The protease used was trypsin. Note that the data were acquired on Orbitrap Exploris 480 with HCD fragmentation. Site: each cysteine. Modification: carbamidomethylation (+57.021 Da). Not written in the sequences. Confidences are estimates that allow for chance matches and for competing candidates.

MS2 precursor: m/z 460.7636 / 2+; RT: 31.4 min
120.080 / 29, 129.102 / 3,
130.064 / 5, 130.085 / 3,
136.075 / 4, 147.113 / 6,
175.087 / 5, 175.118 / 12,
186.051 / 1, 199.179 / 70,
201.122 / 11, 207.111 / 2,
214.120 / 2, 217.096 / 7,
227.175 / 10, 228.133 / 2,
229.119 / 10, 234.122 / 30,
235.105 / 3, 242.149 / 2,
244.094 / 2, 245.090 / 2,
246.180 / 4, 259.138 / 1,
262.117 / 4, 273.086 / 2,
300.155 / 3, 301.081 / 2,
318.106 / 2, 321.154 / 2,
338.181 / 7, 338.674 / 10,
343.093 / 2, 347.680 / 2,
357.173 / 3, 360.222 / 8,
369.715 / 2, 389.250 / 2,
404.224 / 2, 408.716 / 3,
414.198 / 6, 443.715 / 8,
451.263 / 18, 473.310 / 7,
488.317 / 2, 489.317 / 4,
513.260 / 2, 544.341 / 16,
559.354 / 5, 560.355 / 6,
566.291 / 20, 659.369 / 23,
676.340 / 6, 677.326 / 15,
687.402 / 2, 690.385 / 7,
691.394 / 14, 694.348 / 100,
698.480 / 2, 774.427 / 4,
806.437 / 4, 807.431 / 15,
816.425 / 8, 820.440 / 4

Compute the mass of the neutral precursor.
919.513 Da = 2 × (m/z − 1.00728).

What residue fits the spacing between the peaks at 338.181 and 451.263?
The separation is 113.082, consistent with leucine or isoleucine (L/I) at residue mass 113.084.

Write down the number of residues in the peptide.
Number of residues: 7.

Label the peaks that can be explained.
{"y5": 694.348, "a2": 199.179, "y4": 566.291, "y3": 451.263, "y6": 807.431, "y5-NH3": 677.326, "y1": 175.118, "internal-DL-CO": 201.122, "b2": 227.175, "y5-H2O^2+": 338.674, "internal-DL": 229.119, "y2": 338.181, "y5-H2O": 676.340, "imm. Y": 136.075, "internal-IQD": 357.173, "y6^2+": 404.224, "internal-QD": 244.094, "y2-NH3": 321.154, "y5^2+": 347.680, "internal-IQ": 242.149}

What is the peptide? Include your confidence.
LIQDLYR
Certainty: high